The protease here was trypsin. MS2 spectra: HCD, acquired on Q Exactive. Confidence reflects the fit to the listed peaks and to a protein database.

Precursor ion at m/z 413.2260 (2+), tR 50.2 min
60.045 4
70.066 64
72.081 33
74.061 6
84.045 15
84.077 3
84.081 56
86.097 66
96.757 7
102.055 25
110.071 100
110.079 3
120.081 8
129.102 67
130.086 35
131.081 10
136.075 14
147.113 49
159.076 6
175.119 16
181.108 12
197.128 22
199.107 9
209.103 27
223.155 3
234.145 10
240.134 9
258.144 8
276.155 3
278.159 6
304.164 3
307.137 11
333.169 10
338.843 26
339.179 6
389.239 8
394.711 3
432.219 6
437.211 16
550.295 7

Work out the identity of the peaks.
147.113: y1+ +K
276.155: y2+ +E
389.239: y3+ +L
209.103: b2+ +HA
437.211: b4+ +LD
550.295: b5+ +L
129.102: y1-H2O+
130.086: y1-NH3+
258.144: y2-H2O+
181.108: a2+
84.045: immonium E-H2O
84.081: immonium K-NH3
86.097: immonium L/I
102.055: immonium E
110.071: immonium H

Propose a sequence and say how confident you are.
- HALDLEK (98%)